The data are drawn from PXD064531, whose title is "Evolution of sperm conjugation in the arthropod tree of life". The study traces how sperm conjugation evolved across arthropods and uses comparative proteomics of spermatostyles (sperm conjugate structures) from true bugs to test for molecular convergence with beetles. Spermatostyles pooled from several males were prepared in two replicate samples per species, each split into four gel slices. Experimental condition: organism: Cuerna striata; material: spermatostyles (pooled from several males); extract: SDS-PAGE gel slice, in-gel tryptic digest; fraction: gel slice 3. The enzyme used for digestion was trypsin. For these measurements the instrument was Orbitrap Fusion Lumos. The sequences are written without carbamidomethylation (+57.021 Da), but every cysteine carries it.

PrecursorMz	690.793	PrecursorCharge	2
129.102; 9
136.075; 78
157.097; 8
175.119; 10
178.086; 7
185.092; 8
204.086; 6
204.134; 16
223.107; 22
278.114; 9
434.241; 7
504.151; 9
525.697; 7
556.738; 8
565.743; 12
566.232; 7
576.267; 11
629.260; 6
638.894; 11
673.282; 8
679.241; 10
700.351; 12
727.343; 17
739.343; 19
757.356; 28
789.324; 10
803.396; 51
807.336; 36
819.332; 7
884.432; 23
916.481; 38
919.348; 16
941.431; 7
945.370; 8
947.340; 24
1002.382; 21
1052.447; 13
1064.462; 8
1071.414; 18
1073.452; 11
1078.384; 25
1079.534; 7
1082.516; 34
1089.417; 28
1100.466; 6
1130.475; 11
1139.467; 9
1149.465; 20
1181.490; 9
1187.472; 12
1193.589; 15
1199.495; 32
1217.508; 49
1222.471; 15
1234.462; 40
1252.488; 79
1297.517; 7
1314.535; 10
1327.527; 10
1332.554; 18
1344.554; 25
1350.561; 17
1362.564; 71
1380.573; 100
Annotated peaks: 129.10 y1-H2O; 136.08 Y immonium; 204.13 y2; 223.11 a2; 434.24 y4; 556.74 y12-H2O^2; 565.74 y12^2; 919.35 a10; 947.34 b10; 1073.45 y11; 1078.38 b11; 1130.48 y12; 1199.50 y13-H2O; 1217.51 y13; 1234.46 b13; 1380.57 precursor
Top hit: YSGGGSDSVVMVGK and a calcium ion in place of two protons (+37.947 Da), position not fixed by the fragments
Posterior probability: 0.90
Source protein: Cytosol aminopeptidase domain-containing protein (g.27273, A0A1B6GLC1); Protein positions: 181-194